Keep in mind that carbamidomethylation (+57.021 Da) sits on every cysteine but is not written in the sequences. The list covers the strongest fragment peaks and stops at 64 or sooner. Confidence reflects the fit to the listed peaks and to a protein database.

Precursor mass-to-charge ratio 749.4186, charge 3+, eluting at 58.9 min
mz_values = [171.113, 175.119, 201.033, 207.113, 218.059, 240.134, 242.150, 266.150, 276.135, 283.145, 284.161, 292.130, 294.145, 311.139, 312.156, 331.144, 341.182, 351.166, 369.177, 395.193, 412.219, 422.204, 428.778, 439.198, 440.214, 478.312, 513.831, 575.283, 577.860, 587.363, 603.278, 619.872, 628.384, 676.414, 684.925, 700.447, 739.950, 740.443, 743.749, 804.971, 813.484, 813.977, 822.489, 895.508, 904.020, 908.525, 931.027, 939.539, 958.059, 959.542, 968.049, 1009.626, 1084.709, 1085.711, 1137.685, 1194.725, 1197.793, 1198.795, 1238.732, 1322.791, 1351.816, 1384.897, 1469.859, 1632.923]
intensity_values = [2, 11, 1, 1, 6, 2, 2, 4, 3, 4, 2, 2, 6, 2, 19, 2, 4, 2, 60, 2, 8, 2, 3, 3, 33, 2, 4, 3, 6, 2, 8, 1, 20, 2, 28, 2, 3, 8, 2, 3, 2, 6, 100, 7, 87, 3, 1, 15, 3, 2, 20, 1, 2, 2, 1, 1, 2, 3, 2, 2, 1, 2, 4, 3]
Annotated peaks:
  171.113 internal LG
  175.119 y1
  242.150 internal QL
  276.135 internal FQ
  283.145 internal YF-CO
  284.161 a3
  292.130 internal GAY
  294.145 b3-H2O
  311.139 internal YF
  312.156 b3
  341.182 a4
  351.166 b4-H2O
  369.177 b4
  412.219 a5
  422.204 b5-H2O
  428.778 y7++
  439.198 internal YFQ
  440.214 b5
  478.312 y8++
  513.831 y9++
  575.283 a6
  577.860 y10++
  587.363 y5
  603.278 b6
  619.872 y11-NH3++
  628.384 y11++
  676.414 y12-NH3++
  684.925 y12++
  700.447 y6
  739.950 y13-H2O++
  740.443 y13-NH3++
  743.749 precursor-NH3+++
  813.484 y14-H2O++
  813.977 y14-NH3++
  822.489 y14++
  895.508 y15-NH3++
  904.020 y15++
  931.027 y16-NH3++
  939.539 y16++
  959.542 y17-NH3++
  968.049 y17++
  1009.626 y9-NH3
  1137.685 y10-NH3
  1238.732 y11-NH3
  1351.816 y12-NH3
Top hit: (pyro)-QSLGAYFQLTQAVRLGNLKR
Assignment confidence: secure, 99%
Error: +0.4 ppm; Explained intensity: 91%; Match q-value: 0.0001; Residues the ladder does not order: Q1-L3, F7-Q8, G16-K19

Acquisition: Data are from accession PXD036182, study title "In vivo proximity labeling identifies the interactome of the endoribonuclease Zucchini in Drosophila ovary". The sample analysed here came from Drosophila melanogaster. Recorded for this sample: material: ovary; genotype: transgenic Zucchini-TurboID; treatment: bait: Zucchini-TurboID; extract: streptavidin-enriched biotinylated peptides. Proteins were digested with trypsin. Acquisition: HCD on Orbitrap Eclipse.